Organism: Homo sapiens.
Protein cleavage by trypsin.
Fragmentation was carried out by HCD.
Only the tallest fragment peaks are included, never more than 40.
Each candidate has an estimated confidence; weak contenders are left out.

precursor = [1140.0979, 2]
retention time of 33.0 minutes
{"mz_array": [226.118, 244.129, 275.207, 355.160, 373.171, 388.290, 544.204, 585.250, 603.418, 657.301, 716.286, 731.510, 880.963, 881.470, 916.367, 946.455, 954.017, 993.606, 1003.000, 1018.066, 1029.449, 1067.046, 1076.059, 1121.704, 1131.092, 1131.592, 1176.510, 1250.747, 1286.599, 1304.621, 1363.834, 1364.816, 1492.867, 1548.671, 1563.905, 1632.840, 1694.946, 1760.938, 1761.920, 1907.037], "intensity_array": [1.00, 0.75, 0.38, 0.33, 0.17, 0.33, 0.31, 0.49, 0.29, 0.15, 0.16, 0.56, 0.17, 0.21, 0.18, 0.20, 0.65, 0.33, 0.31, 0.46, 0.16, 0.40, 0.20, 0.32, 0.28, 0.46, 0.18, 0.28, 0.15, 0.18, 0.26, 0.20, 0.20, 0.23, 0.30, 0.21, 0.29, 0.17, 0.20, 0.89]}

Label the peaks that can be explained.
{"275.207": "y2", "388.290": "y3", "603.418": "y5", "731.510": "y6", "993.606": "y8", "1121.704": "y9", "1250.747": "y10", "1363.834": "y11", "1492.867": "y12", "1563.905": "y13", "1694.946": "y14", "1907.037": "y16", "954.017": "y16(2+)", "1018.066": "y17(2+)", "373.171": "b3", "585.250": "b5", "716.286": "b6", "916.367": "b8", "1029.449": "b9", "1286.599": "b11", "1548.671": "b13", "946.455": "b16(2+)", "1003.000": "b17(2+)", "1067.046": "b18(2+)", "355.160": "b3-18", "1131.092": "precursor-18(2+)", "1131.592": "precursor-17(2+)", "244.129": "DK internal", "544.204": "PDMAE internal"}

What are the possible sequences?
[Acetyl]-SDKPDMAEIEKFDKSKLKK
Certainty: 99%